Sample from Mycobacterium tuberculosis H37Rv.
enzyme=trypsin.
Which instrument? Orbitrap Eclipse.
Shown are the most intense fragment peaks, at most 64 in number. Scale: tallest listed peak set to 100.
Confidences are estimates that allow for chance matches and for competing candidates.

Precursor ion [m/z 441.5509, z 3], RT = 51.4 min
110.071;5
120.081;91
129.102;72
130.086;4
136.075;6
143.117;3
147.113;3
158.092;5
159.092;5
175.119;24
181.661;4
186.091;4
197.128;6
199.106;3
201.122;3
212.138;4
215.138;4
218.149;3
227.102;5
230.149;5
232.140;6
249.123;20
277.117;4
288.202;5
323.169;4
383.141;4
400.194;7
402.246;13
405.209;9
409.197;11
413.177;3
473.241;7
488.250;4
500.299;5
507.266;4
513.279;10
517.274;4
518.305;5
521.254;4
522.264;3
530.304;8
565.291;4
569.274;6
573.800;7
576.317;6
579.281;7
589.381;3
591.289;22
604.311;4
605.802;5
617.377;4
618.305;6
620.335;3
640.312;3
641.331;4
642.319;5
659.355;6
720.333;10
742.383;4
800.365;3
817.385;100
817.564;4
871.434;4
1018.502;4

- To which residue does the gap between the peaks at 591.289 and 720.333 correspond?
  The spacing of 129.044 matches glutamate (E), whose residue mass is 129.043.

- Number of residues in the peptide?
  Residues: 10.

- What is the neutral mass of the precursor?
  M = (m/z − 1.00728) × 3 = 1321.631 Da.

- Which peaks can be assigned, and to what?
  imm(F)	120.081
y1-NH3	158.092
imm(W)	159.092
y1	175.119
int(PE-CO)	199.106
int(TK-H2O)	212.138
int(PE)	227.102
int(TK)	230.149
a2	249.123
b2	277.117
y6-H2O(2+)	400.194
y3	405.209
y6(2+)	409.197
y7(2+)	473.241
b4-H2O	488.250
y9-H2O(2+)	579.281
y4	591.289
y5	720.333
y6-NH3	800.365
y6	817.385

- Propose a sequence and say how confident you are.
  FETKPEWTER
How sure: near certain
Likely co-fragmented peptide: RFLTVSPSSEAK [z=3] - y1 147.113, y2 218.149, b4 518.305, y5 521.254, b5 617.377, y6 618.305